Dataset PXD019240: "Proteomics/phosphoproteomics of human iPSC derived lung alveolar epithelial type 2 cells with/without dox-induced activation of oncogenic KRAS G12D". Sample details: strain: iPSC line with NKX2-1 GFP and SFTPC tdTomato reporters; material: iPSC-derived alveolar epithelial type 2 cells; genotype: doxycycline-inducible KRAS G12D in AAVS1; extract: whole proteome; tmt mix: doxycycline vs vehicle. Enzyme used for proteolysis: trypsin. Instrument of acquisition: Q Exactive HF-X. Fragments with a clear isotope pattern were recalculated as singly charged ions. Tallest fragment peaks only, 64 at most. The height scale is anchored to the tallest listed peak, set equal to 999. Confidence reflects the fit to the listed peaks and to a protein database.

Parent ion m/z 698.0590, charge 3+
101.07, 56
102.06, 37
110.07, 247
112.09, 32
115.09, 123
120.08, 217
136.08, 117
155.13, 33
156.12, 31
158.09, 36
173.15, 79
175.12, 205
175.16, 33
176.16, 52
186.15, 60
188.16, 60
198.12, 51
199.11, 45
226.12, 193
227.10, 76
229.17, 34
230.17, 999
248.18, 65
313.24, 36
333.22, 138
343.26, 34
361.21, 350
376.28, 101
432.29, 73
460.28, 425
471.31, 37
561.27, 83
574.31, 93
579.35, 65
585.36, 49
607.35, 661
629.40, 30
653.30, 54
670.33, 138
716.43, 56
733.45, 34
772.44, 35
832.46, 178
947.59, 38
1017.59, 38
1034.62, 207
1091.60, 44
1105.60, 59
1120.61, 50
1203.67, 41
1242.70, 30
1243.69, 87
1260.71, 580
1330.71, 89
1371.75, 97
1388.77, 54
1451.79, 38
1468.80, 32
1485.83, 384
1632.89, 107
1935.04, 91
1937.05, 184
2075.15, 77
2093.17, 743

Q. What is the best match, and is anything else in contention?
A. [TMT6plex]-MVFPQPESTLSNK[TMT6plex]R
Probability correct: 0.99
Runners-up: n/a

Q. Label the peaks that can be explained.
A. y_1+ (175.12) | y_4+ (733.45) | y_6+ (947.59) | y_7+ (1034.62) | y_9+ (1260.71) | y_10+ (1388.77) | y_11+ (1485.83) | y_12+ (1632.89) | b_1+ (361.21) | b_2+ (460.28) | b_3+ (607.35) | b_5+ (832.46) | y_1-NH3+ (158.09) | y_3-NH3+ (629.40) | y_4-NH3+ (716.43) | y_7-NH3+ (1017.59) | y_9-H2O+ (1242.70) | y_9-NH3+ (1243.69) | y_10-NH3+ (1371.75) | y_11-NH3+ (1468.80) | a_1+ (333.22) | a_2+ (432.29) | a_3+ (579.35) | internal-PQ-CO (198.12) | internal-PE-CO (199.11) | internal-PQ (226.12) | internal-PE (227.10) | imm(Q) (101.07) | imm(E) (102.06) | imm(R-NH3) (112.09) | imm(F) (120.08) | cleaved tag (230.17)

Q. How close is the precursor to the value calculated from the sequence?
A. The m/z calculates to 698.0590, so the error is 0.0 ppm.

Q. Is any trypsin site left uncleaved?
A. Yes, 1; the enzyme did not cut after K13.